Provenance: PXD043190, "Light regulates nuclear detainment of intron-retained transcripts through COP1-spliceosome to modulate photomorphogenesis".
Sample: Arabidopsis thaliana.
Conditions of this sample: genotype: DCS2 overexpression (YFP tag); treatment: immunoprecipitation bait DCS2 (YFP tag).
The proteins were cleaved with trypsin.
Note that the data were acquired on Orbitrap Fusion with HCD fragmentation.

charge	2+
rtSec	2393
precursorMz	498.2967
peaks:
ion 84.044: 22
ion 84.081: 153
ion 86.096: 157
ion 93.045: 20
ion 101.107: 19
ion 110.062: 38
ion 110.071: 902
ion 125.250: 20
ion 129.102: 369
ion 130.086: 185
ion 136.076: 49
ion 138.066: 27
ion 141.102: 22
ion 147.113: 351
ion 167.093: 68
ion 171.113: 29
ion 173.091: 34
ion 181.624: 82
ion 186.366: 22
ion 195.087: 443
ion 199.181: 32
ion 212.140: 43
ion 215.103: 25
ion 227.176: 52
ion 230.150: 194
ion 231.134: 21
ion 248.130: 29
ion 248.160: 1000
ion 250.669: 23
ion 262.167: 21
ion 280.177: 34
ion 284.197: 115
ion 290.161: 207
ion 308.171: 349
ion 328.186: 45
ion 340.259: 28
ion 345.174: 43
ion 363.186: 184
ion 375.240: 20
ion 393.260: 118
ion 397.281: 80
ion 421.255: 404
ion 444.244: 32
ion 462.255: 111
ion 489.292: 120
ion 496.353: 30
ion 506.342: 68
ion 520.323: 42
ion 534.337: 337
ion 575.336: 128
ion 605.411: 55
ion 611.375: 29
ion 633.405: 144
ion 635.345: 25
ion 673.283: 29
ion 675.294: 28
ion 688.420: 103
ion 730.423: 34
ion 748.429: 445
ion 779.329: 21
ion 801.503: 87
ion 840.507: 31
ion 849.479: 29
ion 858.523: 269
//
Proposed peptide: HGLILVDTK
Confidence: 99%
Modified residues: none; Monoisotopic mass: 994.5811 Da; Matched intensity: 92%; Observed mass: 994.579 Da
Interpreted peaks: K-NH3 immonium (84.081) | L/I immonium (86.096) | K immonium (101.107) | H immonium (110.071) | y1-H2O (129.102) | y1-NH3 (130.086) | y1 (147.113) | a2 (167.093) | internal GL (171.113) | b2 (195.087) | internal LI-CO (199.181) | internal VD (215.103) | internal LI (227.176) | y2-H2O (230.150) | y2-NH3 (231.134) | y2 (248.160) | a3 (280.177) | internal GLI (284.197) | b3-H2O (290.161) | b3 (308.171) | internal LVD (328.186) | internal LIL (340.259) | y3-H2O (345.174) | y3 (363.186) | a4 (393.260) | internal GLIL (397.281) | b4 (421.255) | y4-H2O (444.244) | y4 (462.255) | precursor-H2O 2+ (489.292) | a5 (506.342) | b5 (534.337) | y5 (575.336) | a6 (605.411) | b6 (633.405) | y6 (688.420) | b7-H2O (730.423) | b7 (748.429) | y7 (801.503) | y8-H2O (840.507) | b8 (849.479) | y8 (858.523)